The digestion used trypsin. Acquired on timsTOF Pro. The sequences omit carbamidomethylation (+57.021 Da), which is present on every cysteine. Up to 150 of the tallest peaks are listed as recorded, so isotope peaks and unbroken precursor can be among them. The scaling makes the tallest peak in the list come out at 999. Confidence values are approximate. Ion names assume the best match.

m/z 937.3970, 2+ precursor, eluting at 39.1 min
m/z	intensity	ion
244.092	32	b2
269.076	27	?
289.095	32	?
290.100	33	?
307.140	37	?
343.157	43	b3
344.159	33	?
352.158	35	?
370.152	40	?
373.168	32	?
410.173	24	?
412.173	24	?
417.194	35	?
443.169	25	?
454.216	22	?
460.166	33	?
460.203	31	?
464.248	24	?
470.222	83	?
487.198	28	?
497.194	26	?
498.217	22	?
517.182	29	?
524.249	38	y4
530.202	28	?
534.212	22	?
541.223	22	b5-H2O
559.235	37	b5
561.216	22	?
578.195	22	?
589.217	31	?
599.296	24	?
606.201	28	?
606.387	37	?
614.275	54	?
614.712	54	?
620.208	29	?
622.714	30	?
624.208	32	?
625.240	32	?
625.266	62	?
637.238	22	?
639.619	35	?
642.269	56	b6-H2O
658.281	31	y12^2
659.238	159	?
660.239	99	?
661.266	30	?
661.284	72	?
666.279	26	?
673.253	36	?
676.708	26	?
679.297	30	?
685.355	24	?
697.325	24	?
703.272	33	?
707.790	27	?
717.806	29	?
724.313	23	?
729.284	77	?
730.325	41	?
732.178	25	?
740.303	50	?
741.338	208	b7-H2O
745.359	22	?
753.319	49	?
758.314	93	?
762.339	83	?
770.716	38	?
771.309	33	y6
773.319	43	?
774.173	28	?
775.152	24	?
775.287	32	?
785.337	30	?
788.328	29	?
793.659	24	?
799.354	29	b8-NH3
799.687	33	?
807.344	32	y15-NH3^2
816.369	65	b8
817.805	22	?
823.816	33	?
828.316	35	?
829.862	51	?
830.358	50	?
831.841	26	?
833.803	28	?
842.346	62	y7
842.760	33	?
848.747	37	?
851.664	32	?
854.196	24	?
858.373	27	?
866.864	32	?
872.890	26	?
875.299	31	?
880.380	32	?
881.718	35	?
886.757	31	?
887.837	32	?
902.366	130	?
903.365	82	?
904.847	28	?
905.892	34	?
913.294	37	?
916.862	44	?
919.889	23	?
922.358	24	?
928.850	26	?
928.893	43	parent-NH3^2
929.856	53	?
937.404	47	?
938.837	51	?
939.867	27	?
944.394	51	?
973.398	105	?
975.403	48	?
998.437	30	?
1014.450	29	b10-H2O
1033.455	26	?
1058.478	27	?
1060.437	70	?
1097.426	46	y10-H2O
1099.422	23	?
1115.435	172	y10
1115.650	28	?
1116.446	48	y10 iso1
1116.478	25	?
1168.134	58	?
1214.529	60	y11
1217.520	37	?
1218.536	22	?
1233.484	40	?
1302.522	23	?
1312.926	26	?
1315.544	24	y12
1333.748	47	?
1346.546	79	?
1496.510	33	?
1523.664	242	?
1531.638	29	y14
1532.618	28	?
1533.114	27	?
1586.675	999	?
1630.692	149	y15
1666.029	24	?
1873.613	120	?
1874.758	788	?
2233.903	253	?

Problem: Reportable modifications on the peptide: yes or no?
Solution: The answer is no.

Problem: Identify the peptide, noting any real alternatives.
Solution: DQVDTTVGDTASCAYDR 99%

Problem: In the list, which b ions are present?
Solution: b2, b3, b5 and b8.

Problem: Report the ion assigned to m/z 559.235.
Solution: The peak at m/z 559.235 is assigned to b5, which represents the first 5 residues (DQVDT), charge 1+.